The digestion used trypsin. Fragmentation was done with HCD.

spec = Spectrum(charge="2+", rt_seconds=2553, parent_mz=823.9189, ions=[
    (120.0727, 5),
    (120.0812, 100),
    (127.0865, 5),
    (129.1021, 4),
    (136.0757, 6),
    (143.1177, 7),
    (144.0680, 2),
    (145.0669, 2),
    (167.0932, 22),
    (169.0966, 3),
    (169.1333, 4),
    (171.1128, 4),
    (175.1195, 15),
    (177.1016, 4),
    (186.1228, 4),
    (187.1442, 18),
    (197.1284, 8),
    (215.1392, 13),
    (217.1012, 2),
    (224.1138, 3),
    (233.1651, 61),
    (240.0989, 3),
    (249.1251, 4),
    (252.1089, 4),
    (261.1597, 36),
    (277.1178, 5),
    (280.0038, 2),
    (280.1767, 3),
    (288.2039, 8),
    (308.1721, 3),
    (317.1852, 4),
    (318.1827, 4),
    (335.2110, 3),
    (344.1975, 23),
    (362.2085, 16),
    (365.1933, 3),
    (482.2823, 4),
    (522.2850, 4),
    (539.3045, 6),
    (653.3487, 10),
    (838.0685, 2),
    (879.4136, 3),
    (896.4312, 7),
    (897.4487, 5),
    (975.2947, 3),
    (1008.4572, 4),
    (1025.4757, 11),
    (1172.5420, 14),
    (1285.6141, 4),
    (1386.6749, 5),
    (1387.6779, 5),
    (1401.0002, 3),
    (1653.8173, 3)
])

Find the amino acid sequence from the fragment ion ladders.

The precursor sits at m/z 823.9189 with charge 2+, so the neutral mass is 1645.823 Da.

Series: y; read from: C-terminus; start: water plus a proton (19.018):
y1 175.1195: +156.1017 = R
y2 288.2039: +113.0844 = L/I
y3 482.2823: +194.0784 = H(+57.02)
y4 539.3045: +57.0222 = G
y5 653.3487: +114.0442 = N
y7 896.4312: +243.0825 = maybe D + Q, or E + N, or G + W; order not shown
y8 1025.4757: +129.0445 = E
y9 1172.5420: +147.0663 = F
y10 1285.6141: +113.0721 = L/I
y11 1386.6749: +101.0608 = T
Whole peptide (MH+) minus the last y ion: 260.16 = maybe F + L/I; order not shown

b ladder, read from the N-terminal end, beginning with a proton (1.007):
b2 261.1597: +260.1524 = maybe F + L/I; order not shown
b3 362.2085: +101.0488 = T

Reading, N- to C-terminus: [260.1524 Da]TLFE[243.0825 Da]NGH(+57.02)LR (unresolved stretches are given as masses). Read L as L or I.

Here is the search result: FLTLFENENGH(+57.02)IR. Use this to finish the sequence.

260.1524 = FL (calculated 260.152)
243.0825 = NE (calculated 243.086)
Peptide mass: 1645.821 Da (calculated).

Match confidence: probable
Peak labels:
120.0812: F immonium
175.1195: y1+
187.1442: internal LT-CO
197.1284: internal LT-H2O
215.1392: internal LT
224.1138: internal GH(+57.02)-CO
233.1651: a2+
249.1251: internal FE-CO
252.1089: internal GH(+57.02)
261.1597: b2+
277.1178: internal FE
280.1767: internal H(+57.02)I-CO
288.2039: y2+
308.1721: internal H(+57.02)I
344.1975: b3-H2O+
362.2085: b3+
365.1933: internal GH(+57.02)I
482.2823: y3+
522.2850: y4-NH3+
539.3045: y4+
653.3487: y5+
879.4136: y7-NH3+
896.4312: y7+
1008.4572: y8-NH3+
1025.4757: y8+
1172.5420: y9+
1285.6141: y10+
1386.6749: y11+
1387.6779: y11+ 13C